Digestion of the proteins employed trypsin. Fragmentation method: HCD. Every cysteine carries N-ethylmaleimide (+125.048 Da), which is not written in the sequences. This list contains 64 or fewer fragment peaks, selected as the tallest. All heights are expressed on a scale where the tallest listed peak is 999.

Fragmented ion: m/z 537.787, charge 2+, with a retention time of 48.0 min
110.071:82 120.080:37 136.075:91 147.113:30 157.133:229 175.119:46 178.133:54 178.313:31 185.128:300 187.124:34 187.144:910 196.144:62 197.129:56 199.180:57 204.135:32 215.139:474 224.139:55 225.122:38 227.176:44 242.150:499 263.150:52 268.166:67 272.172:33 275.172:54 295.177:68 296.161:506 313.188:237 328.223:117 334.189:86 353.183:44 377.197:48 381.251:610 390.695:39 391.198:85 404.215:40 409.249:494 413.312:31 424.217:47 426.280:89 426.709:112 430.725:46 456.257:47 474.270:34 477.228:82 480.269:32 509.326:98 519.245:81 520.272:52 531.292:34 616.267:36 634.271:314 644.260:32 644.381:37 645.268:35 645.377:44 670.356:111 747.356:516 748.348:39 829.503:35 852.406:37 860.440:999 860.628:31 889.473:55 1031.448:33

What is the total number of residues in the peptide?
Its length is 10 residues.

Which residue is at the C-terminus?
K, that is, lysine.

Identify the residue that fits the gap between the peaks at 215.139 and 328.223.
The observed gap, 113.084, agrees with the residue mass of leucine or isoleucine (L/I), 113.084.

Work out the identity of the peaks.
y1: 147.113
a2: 187.144
b2-H2O: 197.129
int(LL-CO): 199.180
y2: 204.135
b2: 215.139
int(LL): 227.176
y3: 275.172
b3: 328.223
y4: 404.215
y8++: 430.725
y5: 519.245
y6-H2O: 616.267
y6: 634.271
y7: 747.356
y8: 860.440

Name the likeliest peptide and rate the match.
TLLLDDEAGK (almost certain, 99%)

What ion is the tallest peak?
What appears at m/z 860.440 is y8, namely the last 8 residues (LLDDEAGK), charge 1+.

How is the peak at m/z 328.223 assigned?
The signal at m/z 328.223 is annotated b3: the first 3 residues (TLL), charge 1+.